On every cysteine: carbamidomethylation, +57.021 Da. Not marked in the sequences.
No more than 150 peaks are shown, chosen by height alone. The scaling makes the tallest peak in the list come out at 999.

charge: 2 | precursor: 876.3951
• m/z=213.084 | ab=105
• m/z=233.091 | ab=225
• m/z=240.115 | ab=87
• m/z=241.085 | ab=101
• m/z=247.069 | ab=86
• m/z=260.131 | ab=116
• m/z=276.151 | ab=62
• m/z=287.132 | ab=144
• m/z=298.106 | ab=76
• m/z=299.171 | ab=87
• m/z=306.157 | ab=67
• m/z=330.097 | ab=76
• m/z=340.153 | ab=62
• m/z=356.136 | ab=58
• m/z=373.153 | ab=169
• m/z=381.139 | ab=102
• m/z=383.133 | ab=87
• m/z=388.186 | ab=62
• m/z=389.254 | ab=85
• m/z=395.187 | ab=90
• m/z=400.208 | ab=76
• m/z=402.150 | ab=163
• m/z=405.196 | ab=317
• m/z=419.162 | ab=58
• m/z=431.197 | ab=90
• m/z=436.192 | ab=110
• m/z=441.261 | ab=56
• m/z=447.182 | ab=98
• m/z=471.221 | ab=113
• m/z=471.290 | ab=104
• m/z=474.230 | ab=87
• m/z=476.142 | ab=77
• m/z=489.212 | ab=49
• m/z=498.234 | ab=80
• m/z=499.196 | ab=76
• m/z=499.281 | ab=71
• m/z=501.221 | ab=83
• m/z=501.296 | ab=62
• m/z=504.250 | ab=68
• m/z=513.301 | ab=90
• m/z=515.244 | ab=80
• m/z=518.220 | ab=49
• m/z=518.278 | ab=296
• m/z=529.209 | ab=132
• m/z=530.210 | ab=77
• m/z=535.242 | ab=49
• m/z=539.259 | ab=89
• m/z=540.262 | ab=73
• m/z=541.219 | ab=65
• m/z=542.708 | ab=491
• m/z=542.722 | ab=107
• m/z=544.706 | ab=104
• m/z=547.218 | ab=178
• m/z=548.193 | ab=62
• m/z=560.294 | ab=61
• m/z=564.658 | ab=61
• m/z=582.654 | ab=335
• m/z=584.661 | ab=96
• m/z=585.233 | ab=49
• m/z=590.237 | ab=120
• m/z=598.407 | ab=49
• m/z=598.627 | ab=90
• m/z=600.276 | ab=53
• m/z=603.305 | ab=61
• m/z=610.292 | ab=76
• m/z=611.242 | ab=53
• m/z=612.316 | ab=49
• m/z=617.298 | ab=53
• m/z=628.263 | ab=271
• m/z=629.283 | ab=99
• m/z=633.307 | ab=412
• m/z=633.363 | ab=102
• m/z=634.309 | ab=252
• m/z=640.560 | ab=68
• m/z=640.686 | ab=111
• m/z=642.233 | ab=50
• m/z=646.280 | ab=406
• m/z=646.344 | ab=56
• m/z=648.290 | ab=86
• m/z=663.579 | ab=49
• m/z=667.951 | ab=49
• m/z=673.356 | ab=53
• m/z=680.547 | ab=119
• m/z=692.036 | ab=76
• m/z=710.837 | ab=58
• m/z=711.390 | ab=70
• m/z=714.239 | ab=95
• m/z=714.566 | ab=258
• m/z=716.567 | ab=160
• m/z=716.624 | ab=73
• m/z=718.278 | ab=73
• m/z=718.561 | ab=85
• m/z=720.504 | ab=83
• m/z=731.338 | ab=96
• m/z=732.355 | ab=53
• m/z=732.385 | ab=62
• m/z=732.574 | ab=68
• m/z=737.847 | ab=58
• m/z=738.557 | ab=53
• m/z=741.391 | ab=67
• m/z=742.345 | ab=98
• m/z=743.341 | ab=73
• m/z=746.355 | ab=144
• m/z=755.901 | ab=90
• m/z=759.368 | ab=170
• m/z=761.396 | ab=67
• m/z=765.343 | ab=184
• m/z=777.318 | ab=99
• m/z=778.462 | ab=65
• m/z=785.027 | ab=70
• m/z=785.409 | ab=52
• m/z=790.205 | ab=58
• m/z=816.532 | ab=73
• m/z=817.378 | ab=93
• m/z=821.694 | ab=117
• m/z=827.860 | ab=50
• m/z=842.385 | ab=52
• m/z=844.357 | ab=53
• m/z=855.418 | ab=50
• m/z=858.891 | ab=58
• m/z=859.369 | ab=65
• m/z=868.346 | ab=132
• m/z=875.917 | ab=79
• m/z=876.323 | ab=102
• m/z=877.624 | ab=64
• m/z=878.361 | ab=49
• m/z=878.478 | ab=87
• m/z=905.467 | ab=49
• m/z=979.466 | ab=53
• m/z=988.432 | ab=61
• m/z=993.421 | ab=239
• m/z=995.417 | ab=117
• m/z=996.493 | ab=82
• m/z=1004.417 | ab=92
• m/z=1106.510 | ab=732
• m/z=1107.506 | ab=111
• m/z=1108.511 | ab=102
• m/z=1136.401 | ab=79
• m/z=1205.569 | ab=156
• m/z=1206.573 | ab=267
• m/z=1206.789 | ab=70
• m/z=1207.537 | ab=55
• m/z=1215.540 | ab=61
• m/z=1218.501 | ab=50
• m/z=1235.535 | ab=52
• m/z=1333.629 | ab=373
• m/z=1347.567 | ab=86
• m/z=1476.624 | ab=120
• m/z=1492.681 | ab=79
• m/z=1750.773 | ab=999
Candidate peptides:
* EMSAQVLDNMDIEKE | 99%
Modifications: none
Chemical formula: C71H118N18O29S2
Matched intensity: 32%
Cleavages seen: 10 of 14
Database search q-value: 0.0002
Protein match: Elongation factor 4 (lepA, B8H2Z7)
Residues: 40-54
Organism: Caulobacter vibrioides
Termini: one end was not made by the enzyme
Peak identities: 276.151 (y2) | 405.196 (y3) | 518.278 (y4) | 633.307 (y5) | 993.421 (y8) | 1106.510 (y9) | 1205.569 (y10) | 1333.629 (y11) | 746.355 (y13++) | 419.162 (b4) | 547.218 (b5) | 646.280 (b6) | 759.368 (b7) | 988.432 (b9) | 1347.567 (b12) | 1476.624 (b13) | 737.847 (y13-NH3++) | 529.209 (b5-H2O) | 628.263 (b6-H2O) | 742.345 (b7-NH3) | 233.091 (a2) | 287.132 (internal SAQ) | 299.171 (internal AQV) | 476.142 (internal DNMD) | 530.210 (b5-H2O iso1) | 634.309 (y5 iso1) | 1107.506 (y9 iso1) | 1108.511 (y9 iso2)

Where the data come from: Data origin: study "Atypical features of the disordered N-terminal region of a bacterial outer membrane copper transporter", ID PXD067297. The sample originates from Caulobacter vibrioides NA1000. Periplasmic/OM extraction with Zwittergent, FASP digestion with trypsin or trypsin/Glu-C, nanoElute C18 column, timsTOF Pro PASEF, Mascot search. Recorded for this sample: strain: NA1000; medium: PYE. Digestion enzyme: trypsin. These spectra were measured on timsTOF Pro.